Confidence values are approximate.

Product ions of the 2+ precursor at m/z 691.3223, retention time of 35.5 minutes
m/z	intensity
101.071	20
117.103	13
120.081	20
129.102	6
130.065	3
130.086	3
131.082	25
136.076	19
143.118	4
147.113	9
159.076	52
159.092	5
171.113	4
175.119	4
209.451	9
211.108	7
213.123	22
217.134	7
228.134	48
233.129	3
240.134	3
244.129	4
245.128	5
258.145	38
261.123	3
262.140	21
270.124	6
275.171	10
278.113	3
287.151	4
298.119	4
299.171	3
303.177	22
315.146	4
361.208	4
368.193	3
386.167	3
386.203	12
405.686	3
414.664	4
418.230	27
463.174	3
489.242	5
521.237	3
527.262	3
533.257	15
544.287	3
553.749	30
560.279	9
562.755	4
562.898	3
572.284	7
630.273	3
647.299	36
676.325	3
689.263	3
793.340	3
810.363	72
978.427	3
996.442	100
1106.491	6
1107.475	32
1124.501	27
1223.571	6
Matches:
* SAVQWYNDGVDK [confident, 99%]
Theoretical neutral mass: 1380.6310 Da
Bond coverage: 10 of 11
Protein match: Mitochondrial outer membrane 72K protein (mom72, P72802)
Protein positions: 41-52
Measured neutral mass: 1380.630 Da
Residues whose order the peaks leave open: S1-A2
Fragment annotation:
101.071	20	immonium Q
117.103	13	?
120.081	20	?
129.102	6	y1-H2O
130.065	3	?
130.086	3	y1-NH3
131.082	25	a2
136.076	19	immonium Y
143.118	4	int(AV-CO)
147.113	9	y1
159.076	52	b2
159.092	5	immonium W
171.113	4	int(AV)
175.119	4	?
209.451	9	?
211.108	7	?
213.123	22	?
217.134	7	?
228.134	48	int(VQ)
233.129	3	?
240.134	3	b3-H2O
244.129	4	y2-H2O
245.128	5	?
258.145	38	b3
261.123	3	?
262.140	21	y2
270.124	6	?
275.171	10	?
278.113	3	int(YN)
287.151	4	?
298.119	4	?
299.171	3	int(AVQ)
303.177	22	?
315.146	4	y6-H2O++
361.208	4	y3
368.193	3	b4-H2O
386.167	3	int(NDGV)
386.203	12	b4
405.686	3	y7++
414.664	4	?
418.230	27	y4
463.174	3	?
489.242	5	?
521.237	3	?
527.262	3	?
533.257	15	y5
544.287	3	a5
553.749	30	y9-H2O++
560.279	9	?
562.755	4	y9++
562.898	3	?
572.284	7	b5
630.273	3	y6-NH3
647.299	36	y6
676.325	3	?
689.263	3	?
793.340	3	y7-NH3
810.363	72	y7
978.427	3	y8-H2O
996.442	100	y8
1106.491	6	y9-H2O
1107.475	32	y9-NH3
1124.501	27	y9
1223.571	6	y10

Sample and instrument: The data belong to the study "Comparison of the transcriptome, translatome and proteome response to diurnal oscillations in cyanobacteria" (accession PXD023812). The sample analysed here came from Synechocystis sp. PCC 6803 substr. GT-I. Experimental condition: strain: PCC 6803 substrain GT-I; material: cells; medium: BG-11; setting: turbidostat photobioreactor, artificial day-night light regime, 7% CO2. Digest: trypsin. Measured on Q Exactive HF (HCD).